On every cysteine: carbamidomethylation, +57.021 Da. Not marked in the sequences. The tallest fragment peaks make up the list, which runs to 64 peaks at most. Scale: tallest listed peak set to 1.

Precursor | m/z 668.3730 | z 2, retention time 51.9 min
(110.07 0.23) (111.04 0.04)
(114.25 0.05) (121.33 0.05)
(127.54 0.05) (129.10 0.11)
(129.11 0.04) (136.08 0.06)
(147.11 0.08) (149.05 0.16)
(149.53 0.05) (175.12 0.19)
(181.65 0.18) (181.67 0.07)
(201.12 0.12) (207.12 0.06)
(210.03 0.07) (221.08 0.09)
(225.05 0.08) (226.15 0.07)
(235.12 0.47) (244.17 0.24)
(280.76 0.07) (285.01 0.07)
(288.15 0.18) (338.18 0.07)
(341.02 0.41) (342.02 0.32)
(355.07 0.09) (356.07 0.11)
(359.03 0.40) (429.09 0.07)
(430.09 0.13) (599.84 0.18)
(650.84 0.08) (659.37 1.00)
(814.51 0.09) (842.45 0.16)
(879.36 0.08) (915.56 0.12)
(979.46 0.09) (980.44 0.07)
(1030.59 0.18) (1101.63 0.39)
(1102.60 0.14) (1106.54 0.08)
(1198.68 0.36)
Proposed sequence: HPADTQTVLVVR (prob. 0.99)
Modifications: none; Calculated mass: 1334.7306 Da; Intensity explained: 48%; Cleavages seen: 6 of 11; From protein: 8-oxo-(d)GTP phosphatase (mutT1, P9WIY3); Position in protein: 149-160; Organism: Mycobacterium tuberculosis; Order not shown by the fragments: Q6-V11
Annotated peaks:
110.07: H immonium
129.11: R immonium
175.12: y1
201.12: internal-TV
207.12: a2
235.12: b2
288.15: b3-H2O
599.84: y11²⁺
659.37: precursor-H2O²⁺
814.51: y7
915.56: y8
1030.59: y9
1101.63: y10
1198.68: y11

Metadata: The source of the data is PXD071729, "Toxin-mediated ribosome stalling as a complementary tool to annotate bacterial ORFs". Taxonomy: Mycobacterium tuberculosis H37Rv. Digested with trypsin. MS used: Orbitrap Eclipse.